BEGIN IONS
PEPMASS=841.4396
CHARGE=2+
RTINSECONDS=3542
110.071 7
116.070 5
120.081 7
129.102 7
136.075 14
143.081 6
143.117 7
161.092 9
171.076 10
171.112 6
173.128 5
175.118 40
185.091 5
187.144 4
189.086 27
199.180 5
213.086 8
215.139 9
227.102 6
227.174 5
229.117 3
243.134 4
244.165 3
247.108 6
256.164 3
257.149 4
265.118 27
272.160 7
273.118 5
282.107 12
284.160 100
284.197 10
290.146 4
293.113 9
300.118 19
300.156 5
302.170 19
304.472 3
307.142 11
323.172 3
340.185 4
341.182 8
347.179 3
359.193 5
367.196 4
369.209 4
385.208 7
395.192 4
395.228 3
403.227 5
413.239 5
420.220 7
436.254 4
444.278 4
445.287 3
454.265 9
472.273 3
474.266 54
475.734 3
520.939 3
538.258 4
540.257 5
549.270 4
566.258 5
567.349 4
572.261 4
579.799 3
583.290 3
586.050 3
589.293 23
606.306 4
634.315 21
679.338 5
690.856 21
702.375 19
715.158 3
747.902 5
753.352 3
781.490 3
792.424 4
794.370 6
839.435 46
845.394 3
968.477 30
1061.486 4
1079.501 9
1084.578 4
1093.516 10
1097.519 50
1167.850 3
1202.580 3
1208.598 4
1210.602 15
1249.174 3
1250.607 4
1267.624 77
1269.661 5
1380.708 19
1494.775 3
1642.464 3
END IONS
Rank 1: STLLGLEEHLN[+0.9840]ALDR [almost certain, 99%]
Mods: deamidation on N11 | Monoisotopic mass: 1680.8683 Da | Error: -2.1 ppm | Cleavages seen: 13 of 14 | Precursor neutral mass: 1680.865 Da
Ions assigned: [(110.071, "imm H"), (143.117, "int(LG-CO)"), (161.092, "a2+"), (171.076, "b2-H2O+"), (171.112, "int(LG)"), (175.118, "y1+"), (187.144, "int(TL-CO)"), (189.086, "b2+"), (199.180, "int(LL-CO)"), (215.139, "int(TL)"), (227.174, "int(LL)"), (229.117, "int(LN[+0.9840])"), (243.134, "int(LE)"), (273.118, "y2-NH3+"), (284.160, "b3-H2O+"), (284.197, "int(LLG)"), (290.146, "y2+"), (300.156, "int(GLE)"), (302.170, "b3+"), (403.227, "y3+"), (413.239, "int(LGLE)"), (420.220, "y7++"), (444.278, "a5+"), (454.265, "b5-H2O+"), (472.273, "b5+"), (474.266, "y4+"), (475.734, "y8-H2O++"), (540.257, "y9-H2O++"), (567.349, "b6-H2O+"), (572.261, "y5-NH3+"), (589.293, "y5+"), (634.315, "y11++"), (690.856, "y12++"), (702.375, "y6+"), (839.435, "y7+"), (968.477, "y8+"), (1079.501, "y9-H2O+"), (1097.519, "y9+"), (1210.602, "y10+"), (1250.607, "y11-NH3+"), (1267.624, "y11+"), (1380.708, "y12+")]

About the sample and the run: The sample was taken from Homo sapiens. Experimental condition: clinical group: histologically normal; time: adult; material: liver; extract: basic reversed-phase peptide fractionation; method: basic reversed-phase fractionation, LTQ Orbitrap Velos; fraction: 12. The fragments were produced by HCD.